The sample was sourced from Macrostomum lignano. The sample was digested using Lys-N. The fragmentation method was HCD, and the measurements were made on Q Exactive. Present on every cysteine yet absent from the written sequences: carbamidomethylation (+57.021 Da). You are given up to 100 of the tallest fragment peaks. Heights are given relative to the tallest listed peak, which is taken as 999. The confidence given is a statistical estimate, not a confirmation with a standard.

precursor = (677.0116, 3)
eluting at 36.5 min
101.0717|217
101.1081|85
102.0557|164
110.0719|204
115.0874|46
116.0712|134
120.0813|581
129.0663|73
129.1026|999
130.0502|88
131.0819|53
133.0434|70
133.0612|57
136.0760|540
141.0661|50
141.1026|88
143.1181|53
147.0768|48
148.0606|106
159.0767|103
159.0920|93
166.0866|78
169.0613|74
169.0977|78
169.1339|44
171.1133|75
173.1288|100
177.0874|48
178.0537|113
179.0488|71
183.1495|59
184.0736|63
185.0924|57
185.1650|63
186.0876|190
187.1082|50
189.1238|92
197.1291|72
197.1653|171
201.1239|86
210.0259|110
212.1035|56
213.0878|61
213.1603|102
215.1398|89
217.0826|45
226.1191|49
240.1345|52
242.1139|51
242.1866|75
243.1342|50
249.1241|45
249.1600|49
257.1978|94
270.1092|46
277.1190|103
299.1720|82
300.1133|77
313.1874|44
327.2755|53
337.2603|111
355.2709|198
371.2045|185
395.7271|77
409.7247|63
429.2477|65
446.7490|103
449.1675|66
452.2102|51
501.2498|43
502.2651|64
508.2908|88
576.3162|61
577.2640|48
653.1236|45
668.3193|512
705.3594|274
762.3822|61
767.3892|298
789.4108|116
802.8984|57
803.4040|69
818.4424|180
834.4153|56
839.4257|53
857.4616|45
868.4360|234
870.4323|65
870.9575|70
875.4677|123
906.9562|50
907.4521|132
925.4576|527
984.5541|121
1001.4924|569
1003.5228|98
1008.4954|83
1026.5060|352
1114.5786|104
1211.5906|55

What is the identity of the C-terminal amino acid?
Glycine [G].

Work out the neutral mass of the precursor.
The calculation (m/z − 1.00728) × 3 returns 2028.013 Da.

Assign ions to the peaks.
101.07 is Q immonium; 101.11 is a1; 102.06 is E immonium; 120.08 is F immonium; 129.10 is b2(2+); 131.08 is internal-TG-CO; 133.04 is C(cam) immonium; 136.08 is Y immonium; 141.07 is internal-TG-H2O; 159.08 is internal-TG; 171.11 is y2-H2O; 173.13 is internal-TV-CO; 186.09 is internal-GQ; 189.12 is y2; 201.12 is internal-TV; 215.14 is internal-EL-CO; 243.13 is internal-EL; 249.12 is internal-FE-CO; 257.20 is b2; 277.12 is internal-FE; 299.17 is internal-LGQ; 409.72 is b7(2+); 429.25 is b4; 449.17 is internal-GDFE; 502.27 is b9(2+); 508.29 is y4; 576.32 is b5; 668.32 is y5; 705.36 is b6; 767.39 is y6; 818.44 is b7; 839.43 is b15(2+); 857.46 is b8-H2O; 868.44 is y7; 875.47 is b8; 907.45 is y8-H2O; 925.46 is y8; 1003.52 is b9; 1008.50 is y9-H2O; 1026.51 is y9; 1211.59 is y11

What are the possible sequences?
KKGDFELGQTGTVCRYLG [0.99]

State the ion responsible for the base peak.
That's b2(2+) at m/z 129.1026, in other words the first 2 residues (KK), charge 2+.

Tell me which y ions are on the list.
y2, y4, y5, y6, y7, y8, y9 and y11.